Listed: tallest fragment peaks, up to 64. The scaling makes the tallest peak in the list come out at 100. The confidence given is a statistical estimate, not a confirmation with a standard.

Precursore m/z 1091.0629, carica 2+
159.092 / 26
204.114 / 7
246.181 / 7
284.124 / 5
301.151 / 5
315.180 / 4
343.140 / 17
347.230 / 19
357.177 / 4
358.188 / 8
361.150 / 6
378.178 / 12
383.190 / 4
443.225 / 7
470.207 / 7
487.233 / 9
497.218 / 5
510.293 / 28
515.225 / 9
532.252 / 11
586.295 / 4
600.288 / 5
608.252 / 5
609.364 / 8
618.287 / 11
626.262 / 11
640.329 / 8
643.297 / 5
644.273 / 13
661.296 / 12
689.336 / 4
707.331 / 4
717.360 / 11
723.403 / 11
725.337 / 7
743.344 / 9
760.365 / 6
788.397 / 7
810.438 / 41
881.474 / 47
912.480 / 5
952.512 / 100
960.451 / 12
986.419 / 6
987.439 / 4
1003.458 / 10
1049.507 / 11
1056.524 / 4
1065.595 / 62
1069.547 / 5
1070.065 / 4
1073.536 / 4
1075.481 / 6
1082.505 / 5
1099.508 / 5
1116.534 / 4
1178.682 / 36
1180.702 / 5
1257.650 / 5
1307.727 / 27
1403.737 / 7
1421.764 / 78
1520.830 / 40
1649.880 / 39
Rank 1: SSWK[Carbamyl]EVNELIAASNVYTVK, high, 90%
Mods: carbamylation on K4
Error: -0.0 ppm
Backbone bonds with an ion: 15 of 18
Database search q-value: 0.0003
Observed mass: 2180.111 Da
Order not shown by the fragments: S1-W3, V18-K19
Assigned peaks: 159.092 immonium W, 246.181 y2, 301.151 internal-K[Carbamyl]E, 343.140 b3-H2O, 347.230 y3, 357.177 internal-NEL, 358.188 internal-WK[Carbamyl], 361.150 b3, 487.233 internal-WK[Carbamyl]E, 510.293 y4, 515.225 b4-NH3, 532.252 b4, 609.364 y5, 644.273 b5-NH3, 661.296 b5, 723.403 y6, 743.344 b6-NH3, 760.365 b6, 810.438 y7, 881.474 y8, 952.512 y9, 986.419 b8-NH3, 1003.458 b8, 1065.595 y10, 1099.508 b9-NH3, 1116.534 b9, 1178.682 y11, 1307.727 y12, 1421.764 y13, 1520.830 y14, 1649.880 y15

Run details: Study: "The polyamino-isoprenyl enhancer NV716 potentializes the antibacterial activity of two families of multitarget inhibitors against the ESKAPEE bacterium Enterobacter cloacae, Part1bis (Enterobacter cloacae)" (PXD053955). Biological source: Enterobacter cloacae. Conditions of this sample: strain: ATCC 23355; material: cell lysate; extract: streptavidin enrichment of click-labelled proteins. Protein digestion was performed with trypsin. The data come from Q Exactive Plus. Where isotope peaks gave a fragment's charge, it was converted to its singly charged m/z.